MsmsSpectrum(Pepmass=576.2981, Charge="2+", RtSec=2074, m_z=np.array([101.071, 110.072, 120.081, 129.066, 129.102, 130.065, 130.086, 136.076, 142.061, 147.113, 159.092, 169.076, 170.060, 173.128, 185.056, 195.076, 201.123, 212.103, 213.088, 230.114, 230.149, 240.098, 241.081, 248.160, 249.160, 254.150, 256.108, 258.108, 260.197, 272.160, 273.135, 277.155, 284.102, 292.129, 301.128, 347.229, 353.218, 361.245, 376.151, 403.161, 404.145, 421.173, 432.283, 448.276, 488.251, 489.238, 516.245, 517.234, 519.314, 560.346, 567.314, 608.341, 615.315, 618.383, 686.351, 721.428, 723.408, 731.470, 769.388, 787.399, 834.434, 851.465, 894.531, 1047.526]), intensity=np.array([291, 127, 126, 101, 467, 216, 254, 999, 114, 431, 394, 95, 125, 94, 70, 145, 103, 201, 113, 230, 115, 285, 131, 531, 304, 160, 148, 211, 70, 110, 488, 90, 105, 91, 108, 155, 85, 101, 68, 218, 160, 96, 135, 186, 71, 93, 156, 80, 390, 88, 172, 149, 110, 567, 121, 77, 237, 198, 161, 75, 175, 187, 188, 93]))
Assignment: NWQYQATIK, high
Formula: C53H78N14O15 | Precursor mass error: +3.9 ppm | Explained intensity: 38% | Bonds covered: 7 of 8 | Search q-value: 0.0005 | Neutral mass: 1150.582 Da | Residues whose order the peaks leave open: N1-W2
Peaks accounted for: Q immonium 101.071, y1-H2O 129.102, y1-NH3 130.086, Y immonium 136.076, y1 147.113, W immonium 159.092, y2 260.197, y5-NH3++ 272.160, a2 273.135, b2-NH3 284.102, b2 301.128, y3 361.245, y4 432.283, y5 560.346, y6 723.408, y7-NH3 834.434, y7 851.465
Probably mixed in: QEYIVATVTK/2 at m/z 576.32, with y2 248.160, b2 258.108, y3 347.229, b3 421.173, y4 448.276, y5 519.314, y6 618.383, y7 731.470, y8 894.531

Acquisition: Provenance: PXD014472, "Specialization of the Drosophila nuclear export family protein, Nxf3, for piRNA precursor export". The sample comes from Drosophila melanogaster. Recorded for this sample: strain: w1118; material: ovary; genotype: wild type (control); time: 3-5 days old; treatment: Nxf3 immunoprecipitation; extract: anti-Nxf3 immunoprecipitate, on-bead trypsin digest. Digest: trypsin. These are HCD spectra acquired on Q Exactive HF.